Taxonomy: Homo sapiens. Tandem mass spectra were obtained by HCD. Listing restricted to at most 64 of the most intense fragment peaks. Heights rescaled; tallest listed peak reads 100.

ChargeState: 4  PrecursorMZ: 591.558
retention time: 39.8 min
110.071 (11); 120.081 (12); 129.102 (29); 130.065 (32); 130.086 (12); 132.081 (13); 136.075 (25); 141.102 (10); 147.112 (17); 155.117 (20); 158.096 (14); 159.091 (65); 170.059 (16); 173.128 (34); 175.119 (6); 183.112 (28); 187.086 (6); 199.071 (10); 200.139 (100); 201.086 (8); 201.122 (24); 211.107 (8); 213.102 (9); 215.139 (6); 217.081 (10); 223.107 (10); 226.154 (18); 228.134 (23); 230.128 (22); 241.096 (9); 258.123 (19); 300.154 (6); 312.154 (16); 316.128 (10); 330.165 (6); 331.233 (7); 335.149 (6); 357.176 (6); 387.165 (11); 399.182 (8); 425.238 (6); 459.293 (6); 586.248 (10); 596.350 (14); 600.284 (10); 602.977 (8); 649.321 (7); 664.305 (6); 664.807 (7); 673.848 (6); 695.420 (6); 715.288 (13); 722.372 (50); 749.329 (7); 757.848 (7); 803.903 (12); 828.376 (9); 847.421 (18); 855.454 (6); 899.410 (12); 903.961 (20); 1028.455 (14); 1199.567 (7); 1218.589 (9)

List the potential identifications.
NLESILSYPKDFTC(+57.02)VHQALK - firm, 99%

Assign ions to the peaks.
* 110.07 = Imm-H
* 120.08 = Imm-F
* 129.10 = y1-H2O
* 130.09 = y1-NH3
* 136.08 = Imm-Y
* 147.11 = y1
* 200.14 = a2
* 211.11 = b2-NH3
* 228.13 = b2
* 312.15 = LES-H2O internal
* 330.17 = LES internal
* 331.23 = y3
* 357.18 = b3
* 459.29 = y4
* 596.35 = y5
* 602.98 = y15+++
* 673.85 = y11++
* 695.42 = y6
* 722.37 = y12++
* 749.33 = PKDFTC(+57.02) internal
* 803.90 = y13++
* 847.42 = y14++
* 855.45 = y7
* 903.96 = y15++
* 1218.59 = y10

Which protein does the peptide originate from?
Plasma protease C1 inhibitor (SERPING1, P05155), residues 192 to 211.

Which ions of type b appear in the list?
b2 and b3.

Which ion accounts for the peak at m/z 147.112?
The peak at m/z 147.112 comes from y1, that is, the last residue (K), charge 1+.

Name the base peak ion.
The annotation at m/z 200.139 is a2, which stands for the first 2 residues (NL), charge 1+, minus CO.